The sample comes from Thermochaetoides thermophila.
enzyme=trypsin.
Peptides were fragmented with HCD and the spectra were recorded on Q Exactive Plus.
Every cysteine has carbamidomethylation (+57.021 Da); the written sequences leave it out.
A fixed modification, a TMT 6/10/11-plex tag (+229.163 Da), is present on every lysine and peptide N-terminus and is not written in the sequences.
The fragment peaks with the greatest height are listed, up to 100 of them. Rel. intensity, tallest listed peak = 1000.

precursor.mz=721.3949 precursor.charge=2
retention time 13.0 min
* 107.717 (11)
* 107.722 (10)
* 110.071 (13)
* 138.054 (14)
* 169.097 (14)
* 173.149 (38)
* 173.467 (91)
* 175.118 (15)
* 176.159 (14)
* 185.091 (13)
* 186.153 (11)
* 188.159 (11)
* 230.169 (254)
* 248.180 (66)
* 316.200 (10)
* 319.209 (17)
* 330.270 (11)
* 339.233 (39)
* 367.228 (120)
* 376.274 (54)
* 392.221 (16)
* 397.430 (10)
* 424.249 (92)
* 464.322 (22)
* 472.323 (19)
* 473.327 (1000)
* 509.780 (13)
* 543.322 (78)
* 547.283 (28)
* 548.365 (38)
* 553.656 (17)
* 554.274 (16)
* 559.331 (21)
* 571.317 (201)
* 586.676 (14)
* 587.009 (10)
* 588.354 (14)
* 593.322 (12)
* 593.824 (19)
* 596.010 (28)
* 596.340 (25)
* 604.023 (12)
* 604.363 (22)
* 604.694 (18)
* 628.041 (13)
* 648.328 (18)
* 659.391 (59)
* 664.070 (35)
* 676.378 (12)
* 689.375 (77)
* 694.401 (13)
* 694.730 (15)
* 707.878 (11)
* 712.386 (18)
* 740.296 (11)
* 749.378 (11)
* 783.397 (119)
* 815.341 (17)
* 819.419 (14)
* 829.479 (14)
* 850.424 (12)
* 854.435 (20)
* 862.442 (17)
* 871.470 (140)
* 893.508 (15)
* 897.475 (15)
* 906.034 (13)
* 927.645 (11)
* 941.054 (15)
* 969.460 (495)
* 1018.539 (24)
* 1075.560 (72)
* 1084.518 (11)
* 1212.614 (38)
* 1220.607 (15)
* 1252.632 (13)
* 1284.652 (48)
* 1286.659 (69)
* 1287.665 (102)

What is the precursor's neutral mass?
That works out to 1440.775 Da: (m/z − 1.00728) × 2.

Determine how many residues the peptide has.
The peptide has 9 residues.

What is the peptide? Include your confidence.
HGFPDADPK (confidence 99%)

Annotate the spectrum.
H immonium = 110.071 | whole tag = 230.169 | a1 = 339.233 | b1 = 367.228 | y1 = 376.274 | b2 = 424.249 | y2 = 473.327 | a3 = 543.322 | b3 = 571.317 | y3 = 588.354 | y4 = 659.391 | precursor-H2O(2+) = 712.386 | b5 = 783.397 | b6 = 854.435 | y6 = 871.470 | b7 = 969.460 | y7 = 1018.539 | y8 = 1075.560